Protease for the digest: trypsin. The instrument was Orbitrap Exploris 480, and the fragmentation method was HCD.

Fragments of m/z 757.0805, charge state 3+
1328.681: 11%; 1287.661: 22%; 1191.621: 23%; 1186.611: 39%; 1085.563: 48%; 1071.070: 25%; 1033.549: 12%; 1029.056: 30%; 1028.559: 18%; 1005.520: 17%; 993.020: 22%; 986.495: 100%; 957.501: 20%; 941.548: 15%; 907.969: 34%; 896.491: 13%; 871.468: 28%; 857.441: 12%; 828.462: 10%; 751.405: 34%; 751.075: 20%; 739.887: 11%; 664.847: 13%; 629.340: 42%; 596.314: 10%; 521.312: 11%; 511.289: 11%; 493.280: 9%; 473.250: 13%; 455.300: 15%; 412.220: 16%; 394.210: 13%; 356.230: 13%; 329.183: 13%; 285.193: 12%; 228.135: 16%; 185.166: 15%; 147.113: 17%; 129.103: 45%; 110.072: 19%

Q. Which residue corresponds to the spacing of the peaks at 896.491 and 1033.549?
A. Observed 137.058, residue mass 137.059, matched to histidine (H).

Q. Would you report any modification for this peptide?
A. None to report.

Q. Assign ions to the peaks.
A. 129.103: y1-H2O, 751.405: parent-NH3+++, 907.969: y17++, 1071.070: y21++, 1191.621: y11, 993.020: y19++, 957.501: y18++, 751.075: parent-H2O+++, 110.072: imm H, 1005.520: b20++, 147.113: y1, 228.135: int(NI), 941.548: b10, 455.300: b5, 896.491: y8, 356.230: b4, 664.847: y12++, 285.193: b3, 1033.549: y9, 857.441: y16++, 521.312: y5, 1328.681: y12, 828.462: b9, 596.314: y11++

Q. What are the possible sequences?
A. KGVAVTSANIHGTHFVEGFGIK
Estimated confidence: 0.99
Close rivals: none found

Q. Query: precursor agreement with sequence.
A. Taking 757.0744 as the calculated m/z, the error equals +8.0 ppm.